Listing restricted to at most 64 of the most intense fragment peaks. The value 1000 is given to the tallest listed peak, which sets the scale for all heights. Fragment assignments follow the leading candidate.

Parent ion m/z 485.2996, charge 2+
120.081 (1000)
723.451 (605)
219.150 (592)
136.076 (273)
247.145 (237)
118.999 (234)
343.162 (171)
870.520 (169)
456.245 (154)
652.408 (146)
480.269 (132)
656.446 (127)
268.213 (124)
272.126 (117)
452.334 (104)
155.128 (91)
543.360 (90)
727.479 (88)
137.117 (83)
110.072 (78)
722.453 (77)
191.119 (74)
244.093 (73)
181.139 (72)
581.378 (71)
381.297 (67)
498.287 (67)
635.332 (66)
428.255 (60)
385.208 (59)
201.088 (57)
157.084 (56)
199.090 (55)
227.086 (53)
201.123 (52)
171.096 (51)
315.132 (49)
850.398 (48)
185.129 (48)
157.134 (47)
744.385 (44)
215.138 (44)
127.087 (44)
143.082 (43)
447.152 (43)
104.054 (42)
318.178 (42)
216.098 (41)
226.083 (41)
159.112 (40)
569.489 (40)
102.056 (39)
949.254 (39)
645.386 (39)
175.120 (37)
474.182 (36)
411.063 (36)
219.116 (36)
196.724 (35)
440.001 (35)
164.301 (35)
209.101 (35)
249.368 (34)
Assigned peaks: 102.056 E immonium, 120.081 F immonium, 137.117 y(1)-H2O, 143.082 internal AA, 155.128 y(1), 157.134 internal AL-CO, 185.129 internal AL, 191.119 internal FA-CO, 201.088 internal AE, 219.116 internal FA, 219.150 a(2), 247.145 b(2), 268.213 y(2), 272.126 internal AAE, 343.162 internal AAEA, 381.297 y(3), 385.208 internal AEAL, 452.334 y(4), 581.378 y(5), 723.451 y(7), 870.520 y(8)
Putative peptide: VFAAEALLK(+8.01)
Estimated probability: 0.99
Modified residues: a heavy SILAC label on K9
Formula: C40[13C]6H76N8[15N]2O12
Calculated monoisotopic mass: 968.5786 Da
Mass error: +6.2 ppm
Share of listed intensity explained: 57%
Cleavages seen: 7 of 8
Order not shown by the fragments: none

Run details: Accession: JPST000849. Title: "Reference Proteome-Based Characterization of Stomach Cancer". The biological material was derived from Homo sapiens. Sample conditions: strain: SNU-16; material: cells; health: stomach cancer; fraction: fraction 6. Digest: trypsin. The instrument in this experiment was Q Exactive; ions were fragmented by HCD.